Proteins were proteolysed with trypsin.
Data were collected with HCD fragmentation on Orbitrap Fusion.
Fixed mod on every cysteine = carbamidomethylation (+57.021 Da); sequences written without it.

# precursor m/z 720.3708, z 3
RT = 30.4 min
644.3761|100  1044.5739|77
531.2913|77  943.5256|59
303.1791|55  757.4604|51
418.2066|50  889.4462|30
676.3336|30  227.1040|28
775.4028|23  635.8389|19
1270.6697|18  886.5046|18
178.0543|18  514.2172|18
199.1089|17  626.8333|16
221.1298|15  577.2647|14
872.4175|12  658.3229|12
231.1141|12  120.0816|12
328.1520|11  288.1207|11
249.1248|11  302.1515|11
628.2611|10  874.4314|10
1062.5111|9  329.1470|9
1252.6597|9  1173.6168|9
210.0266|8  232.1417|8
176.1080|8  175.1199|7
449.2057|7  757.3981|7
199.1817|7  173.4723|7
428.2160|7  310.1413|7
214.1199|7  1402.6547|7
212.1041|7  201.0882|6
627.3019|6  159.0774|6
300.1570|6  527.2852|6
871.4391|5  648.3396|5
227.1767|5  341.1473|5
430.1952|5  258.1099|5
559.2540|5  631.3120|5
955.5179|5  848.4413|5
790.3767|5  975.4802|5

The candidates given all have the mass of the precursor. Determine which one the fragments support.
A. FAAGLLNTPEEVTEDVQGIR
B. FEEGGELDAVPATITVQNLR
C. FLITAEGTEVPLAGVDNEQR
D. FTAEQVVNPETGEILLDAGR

FTAEQVVNPETGEILLDAGR, option D. Matched fragment ions of the b and y series: 1 for A, 1 for B, 2 for C and 20 for D.

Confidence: 99%
Fragment ions:
| m/z | ion |
|---|---|
| 175.1199 | y(1) |
| 232.1417 | y(2) |
| 303.1791 | y(3) |
| 418.2066 | y(4) |
| 531.2913 | y(5) |
| 644.3761 | y(6) |
| 757.4604 | y(7) |
| 886.5046 | y(8) |
| 943.5256 | y(9) |
| 1044.5739 | y(10) |
| 1173.6168 | y(11) |
| 1270.6697 | y(12) |
| 635.8389 | y(12)^2+ |
| 249.1248 | b(2) |
| 449.2057 | b(4) |
| 577.2647 | b(5) |
| 676.3336 | b(6) |
| 775.4028 | b(7) |
| 889.4462 | b(8) |
| 1402.6547 | b(13) |
| 1252.6597 | y(12)-18 |
| 626.8333 | y(12)-18^2+ |
| 231.1141 | b(2)-18 |
| 302.1515 | b(3)-18 |
| 559.2540 | b(5)-18 |
| 658.3229 | b(6)-18 |
| 757.3981 | b(7)-18 |
| 871.4391 | b(8)-18 |
| 872.4175 | b(8)-17 |
| 221.1298 | a(2) |
| 648.3396 | a(6) |
| 159.0774 | int(TG) |
| 199.1089 | int(PE-28) |
| 199.1817 | int(IL-28) |
| 201.0882 | int(AE) |
| 212.1041 | int(NP) |
| 214.1199 | int(VN) |
| 227.1040 | int(PE) |
| 227.1767 | int(IL) |
| 258.1099 | int(EQ) |
| 288.1207 | int(ETG) |
| 300.1570 | int(GEI) |
| 310.1413 | int(PET-18) |
| 328.1520 | int(PET) |
| 329.1470 | int(AEQ) |
| 341.1473 | int(NPE) |
| 428.2160 | int(AEQV) |
| 430.1952 | int(TAEQ) |
| 514.2172 | int(PETGE) |
| 627.3019 | int(PETGEI) |
| 120.0816 | imm(F) |